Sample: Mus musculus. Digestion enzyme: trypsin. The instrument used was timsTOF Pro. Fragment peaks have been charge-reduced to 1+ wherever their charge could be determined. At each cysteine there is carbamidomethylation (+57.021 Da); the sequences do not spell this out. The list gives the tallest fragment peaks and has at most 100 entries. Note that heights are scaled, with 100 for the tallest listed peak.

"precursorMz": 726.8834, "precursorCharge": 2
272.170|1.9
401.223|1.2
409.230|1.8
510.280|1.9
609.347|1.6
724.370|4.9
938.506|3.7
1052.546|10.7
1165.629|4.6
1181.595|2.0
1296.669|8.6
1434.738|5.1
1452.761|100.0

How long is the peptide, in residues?
12 amino acid residues.

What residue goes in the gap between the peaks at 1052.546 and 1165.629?
With a residue mass of 113.084, leucine or isoleucine (L/I) matches the gap of 113.083.

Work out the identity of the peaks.
y2 272.170 | y3 409.230 | y4 510.280 | y5 609.347 | y6 724.370 | y7 938.506 | y8 1052.546 | y9 1165.629 | y10 1296.669 | b4 401.223 | b10 1181.595 | prec 1452.761

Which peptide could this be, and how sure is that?
1. GVMINK[+86.0368]DVTHPR (0.90)

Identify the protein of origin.
T-complex protein 1 subunit gamma (Cct3, P80318), residues 217 to 228.

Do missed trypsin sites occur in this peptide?
Zero missed sites.

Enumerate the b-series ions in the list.
b4 and b10.

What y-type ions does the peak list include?
y2, y3, y4, y5, y6, y7, y8, y9 and y10.